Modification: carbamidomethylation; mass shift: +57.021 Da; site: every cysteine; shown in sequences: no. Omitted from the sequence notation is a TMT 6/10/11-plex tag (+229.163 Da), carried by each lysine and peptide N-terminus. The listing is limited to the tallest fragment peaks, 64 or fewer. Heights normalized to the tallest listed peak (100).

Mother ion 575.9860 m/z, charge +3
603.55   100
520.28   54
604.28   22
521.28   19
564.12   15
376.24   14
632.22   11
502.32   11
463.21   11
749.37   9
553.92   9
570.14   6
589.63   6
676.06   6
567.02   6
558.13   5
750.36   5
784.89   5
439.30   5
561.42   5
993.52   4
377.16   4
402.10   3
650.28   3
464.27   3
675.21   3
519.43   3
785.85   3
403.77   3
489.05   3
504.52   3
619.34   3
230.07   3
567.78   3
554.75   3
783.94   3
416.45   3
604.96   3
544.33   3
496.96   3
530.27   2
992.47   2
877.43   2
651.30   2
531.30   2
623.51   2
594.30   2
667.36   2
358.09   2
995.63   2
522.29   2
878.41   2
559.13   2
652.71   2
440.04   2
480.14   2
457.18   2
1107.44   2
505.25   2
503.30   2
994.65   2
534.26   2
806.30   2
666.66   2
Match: CFIVGADNVGSK selected as M+1
Assignment confidence: 0.90
Competing matches: QYLDEDMLLK (0.05)
Different peptides fit this precursor.
Modified residues: only the fixed ones; Calculated mass: 1723.9333 Da
Assignments (top candidate): 376.24 y1+ +K, 463.21 y2+ +S, 520.28 y3+ +G, 619.34 y4+ +V, 650.28 b3+ +CFI, 749.37 b4+ +V, 806.30 b5+ +G, 877.43 b6+ +A, 439.30 b6++, 992.47 b7+ +D, 553.92 b8++ +N, 603.55 b9++ +V, 502.32 y3-H2O+, 632.22 b3-H2O+ or b10++, 377.16 y1+ iso1, 464.27 y2+ iso1, 521.28 y3+ iso1, 750.36 b4+ iso1

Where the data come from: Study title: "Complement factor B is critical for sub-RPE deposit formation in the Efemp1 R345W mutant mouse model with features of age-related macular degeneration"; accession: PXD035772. Species: Mus musculus. The study tests whether alternative complement pathway factor B (Cfb) is needed for sub-RPE deposit formation in Efemp1 R345W knock-in mice, a model with features of age-related macular degeneration. Eye proteomes from aged mice of different genotypes were compared by TMT11 multiplexed quantitative proteomics. All runs are fractions of one pooled labelled sample. The proteins were cleaved with trypsin. Measured on Orbitrap Fusion Lumos (CID). MS2 resolution: low (0.5 m/z tolerance).